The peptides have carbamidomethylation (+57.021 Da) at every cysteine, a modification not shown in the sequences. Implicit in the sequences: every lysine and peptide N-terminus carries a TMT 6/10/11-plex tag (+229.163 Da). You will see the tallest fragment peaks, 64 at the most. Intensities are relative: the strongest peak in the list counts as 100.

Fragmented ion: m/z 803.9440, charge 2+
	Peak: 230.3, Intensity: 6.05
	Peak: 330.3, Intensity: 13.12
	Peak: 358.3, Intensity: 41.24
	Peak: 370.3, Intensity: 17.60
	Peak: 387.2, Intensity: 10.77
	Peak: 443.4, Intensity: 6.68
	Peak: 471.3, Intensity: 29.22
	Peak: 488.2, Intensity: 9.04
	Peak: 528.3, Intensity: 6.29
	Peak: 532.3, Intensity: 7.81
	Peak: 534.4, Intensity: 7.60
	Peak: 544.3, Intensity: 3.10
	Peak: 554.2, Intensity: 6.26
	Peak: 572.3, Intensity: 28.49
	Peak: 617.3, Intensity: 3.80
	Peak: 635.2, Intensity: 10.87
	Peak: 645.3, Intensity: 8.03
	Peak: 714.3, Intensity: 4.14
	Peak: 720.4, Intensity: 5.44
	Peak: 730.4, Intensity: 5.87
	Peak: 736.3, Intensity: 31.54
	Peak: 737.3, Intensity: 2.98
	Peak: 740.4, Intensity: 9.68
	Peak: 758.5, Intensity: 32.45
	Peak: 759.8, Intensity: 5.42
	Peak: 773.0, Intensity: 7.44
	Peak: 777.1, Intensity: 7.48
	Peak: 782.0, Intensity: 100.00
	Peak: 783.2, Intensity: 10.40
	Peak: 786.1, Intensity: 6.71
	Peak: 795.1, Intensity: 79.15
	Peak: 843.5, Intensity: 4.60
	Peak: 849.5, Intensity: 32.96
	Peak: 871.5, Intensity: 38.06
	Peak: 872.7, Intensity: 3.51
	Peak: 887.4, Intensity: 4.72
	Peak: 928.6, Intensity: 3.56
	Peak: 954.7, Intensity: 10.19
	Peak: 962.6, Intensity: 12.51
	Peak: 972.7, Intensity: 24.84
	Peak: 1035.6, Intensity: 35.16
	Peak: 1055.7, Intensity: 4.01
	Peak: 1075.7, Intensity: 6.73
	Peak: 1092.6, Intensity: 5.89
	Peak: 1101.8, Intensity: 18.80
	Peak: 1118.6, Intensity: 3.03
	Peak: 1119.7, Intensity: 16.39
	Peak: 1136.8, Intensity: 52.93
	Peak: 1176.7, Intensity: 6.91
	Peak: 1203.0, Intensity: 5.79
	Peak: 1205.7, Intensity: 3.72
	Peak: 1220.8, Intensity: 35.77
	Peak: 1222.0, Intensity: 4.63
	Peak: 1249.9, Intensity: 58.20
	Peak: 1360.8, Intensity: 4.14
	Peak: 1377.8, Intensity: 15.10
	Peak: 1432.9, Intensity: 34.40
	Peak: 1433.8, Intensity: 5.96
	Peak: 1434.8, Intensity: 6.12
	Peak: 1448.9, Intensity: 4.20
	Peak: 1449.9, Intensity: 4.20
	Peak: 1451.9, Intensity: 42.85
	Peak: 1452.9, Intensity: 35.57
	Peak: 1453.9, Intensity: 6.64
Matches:
- QLTWITFTPDR (0.99)
Mods: only the fixed ones
Molecular formula: C72[13C]4H116N17[15N]O20
Precursor error: +1.0 ppm
Intensity explained: 67%
Bonds covered: 9 of 10
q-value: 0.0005
Protein's organism: Paratrimastix pyriformis
Observed mass: 1605.873 Da
Peptide ends: one end was not made by the enzyme
Peak identities:
	Peak: 230.3, Intensity: 6.05 = unassigned
	Peak: 330.3, Intensity: 13.12 = a_1
	Peak: 358.3, Intensity: 41.24 = b_1
	Peak: 370.3, Intensity: 17.60 = y_3-NH3
	Peak: 387.2, Intensity: 10.77 = y_3
	Peak: 443.4, Intensity: 6.68 = a_2
	Peak: 471.3, Intensity: 29.22 = b_2
	Peak: 488.2, Intensity: 9.04 = y_4
	Peak: 528.3, Intensity: 6.29 = unassigned
	Peak: 532.3, Intensity: 7.81 = unassigned
	Peak: 534.4, Intensity: 7.60 = unassigned
	Peak: 544.3, Intensity: 3.10 = a_3
	Peak: 554.2, Intensity: 6.26 = b_3-H2O
	Peak: 572.3, Intensity: 28.49 = b_3
	Peak: 617.3, Intensity: 3.80 = y_5-H2O
	Peak: 635.2, Intensity: 10.87 = y_5
	Peak: 645.3, Intensity: 8.03 = unassigned
	Peak: 714.3, Intensity: 4.14 = unassigned
	Peak: 720.4, Intensity: 5.44 = unassigned
	Peak: 730.4, Intensity: 5.87 = a_4
	Peak: 736.3, Intensity: 31.54 = y_6
	Peak: 737.3, Intensity: 2.98 = y_6 M+1
	Peak: 740.4, Intensity: 9.68 = b_4-H2O
	Peak: 758.5, Intensity: 32.45 = b_4
	Peak: 759.8, Intensity: 5.42 = unassigned
	Peak: 773.0, Intensity: 7.44 = unassigned
	Peak: 777.1, Intensity: 7.48 = unassigned
	Peak: 782.0, Intensity: 100.00 = unassigned
	Peak: 783.2, Intensity: 10.40 = unassigned
	Peak: 786.1, Intensity: 6.71 = unassigned
	Peak: 795.1, Intensity: 79.15 = parent-H2O++
	Peak: 843.5, Intensity: 4.60 = a_5
	Peak: 849.5, Intensity: 32.96 = y_7
	Peak: 871.5, Intensity: 38.06 = b_5
	Peak: 872.7, Intensity: 3.51 = b_5 M+1
	Peak: 887.4, Intensity: 4.72 = unassigned
	Peak: 928.6, Intensity: 3.56 = unassigned
	Peak: 954.7, Intensity: 10.19 = b_6-H2O
	Peak: 962.6, Intensity: 12.51 = unassigned
	Peak: 972.7, Intensity: 24.84 = b_6
	Peak: 1035.6, Intensity: 35.16 = y_8
	Peak: 1055.7, Intensity: 4.01 = unassigned
	Peak: 1075.7, Intensity: 6.73 = unassigned
	Peak: 1092.6, Intensity: 5.89 = unassigned
	Peak: 1101.8, Intensity: 18.80 = b_7-H2O
	Peak: 1118.6, Intensity: 3.03 = y_9-H2O
	Peak: 1119.7, Intensity: 16.39 = b_7
	Peak: 1136.8, Intensity: 52.93 = y_9
	Peak: 1176.7, Intensity: 6.91 = unassigned
	Peak: 1203.0, Intensity: 5.79 = unassigned
	Peak: 1205.7, Intensity: 3.72 = unassigned
	Peak: 1220.8, Intensity: 35.77 = b_8
	Peak: 1222.0, Intensity: 4.63 = b_8 M+1
	Peak: 1249.9, Intensity: 58.20 = y_10
	Peak: 1360.8, Intensity: 4.14 = unassigned
	Peak: 1377.8, Intensity: 15.10 = unassigned
	Peak: 1432.9, Intensity: 34.40 = b_10
	Peak: 1433.8, Intensity: 5.96 = b_10 M+1
	Peak: 1434.8, Intensity: 6.12 = unassigned
	Peak: 1448.9, Intensity: 4.20 = unassigned
	Peak: 1449.9, Intensity: 4.20 = unassigned
	Peak: 1451.9, Intensity: 42.85 = unassigned
	Peak: 1452.9, Intensity: 35.57 = unassigned
	Peak: 1453.9, Intensity: 6.64 = unassigned

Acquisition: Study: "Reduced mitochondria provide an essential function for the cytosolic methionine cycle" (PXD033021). The sample derives from Paratrimastix pyriformis. enzyme=trypsin. Fragmentation was carried out by CID, with Orbitrap Fusion as the instrument. Fragment m/z values are accurate only to about 0.5.